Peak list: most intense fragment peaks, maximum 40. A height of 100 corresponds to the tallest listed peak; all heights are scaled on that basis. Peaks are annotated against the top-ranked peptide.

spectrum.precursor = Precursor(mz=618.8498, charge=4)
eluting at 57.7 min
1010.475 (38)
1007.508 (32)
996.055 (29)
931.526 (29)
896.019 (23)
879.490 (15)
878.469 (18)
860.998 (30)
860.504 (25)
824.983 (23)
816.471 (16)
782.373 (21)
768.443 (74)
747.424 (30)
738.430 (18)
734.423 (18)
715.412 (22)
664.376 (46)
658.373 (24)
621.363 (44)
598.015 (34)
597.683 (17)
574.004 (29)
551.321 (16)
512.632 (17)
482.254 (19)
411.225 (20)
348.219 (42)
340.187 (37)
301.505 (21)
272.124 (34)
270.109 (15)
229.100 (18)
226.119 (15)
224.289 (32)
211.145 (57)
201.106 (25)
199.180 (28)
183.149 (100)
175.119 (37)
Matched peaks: 175.119: y1 +R, 348.219: y6++, 768.443: y15++, 512.632: y15+++, 824.983: y16++ +L, 860.504: y17++ +A, 574.004: y17+++, 896.019: y18++ +A, 597.683: y18+++, 621.363: y19+++ +A, 996.055: y20++ +E, 664.376: y20+++, 734.423: y22+++ +PI, 272.124: b3 +VGD, 816.471: y16-NH3++, 183.149: PI-CO internal, 211.145: PI internal, 270.109: GDP internal, 340.187: PIE internal, 411.225: PIEA internal, 598.015: y18+++ isotope, 860.998: y17++ isotope
Top candidate: VGDPIEAAALGAVLGTGREPGRPLR
Confidence in the match: 0.90
Runners-up: none close
Mods: none | Molecular formula: C107H182N34O33 | Theoretical neutral mass: 2471.3609 Da | Intensity explained: 65% | Bonds covered: 9 of 24 | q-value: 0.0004

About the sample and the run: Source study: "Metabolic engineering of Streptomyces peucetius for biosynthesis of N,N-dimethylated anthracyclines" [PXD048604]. This one is from Streptomyces peucetius subsp. caesius. The protein sample was treated with trypsin for digestion. Fragmentation by HCD; spectra measured on Q Exactive HF.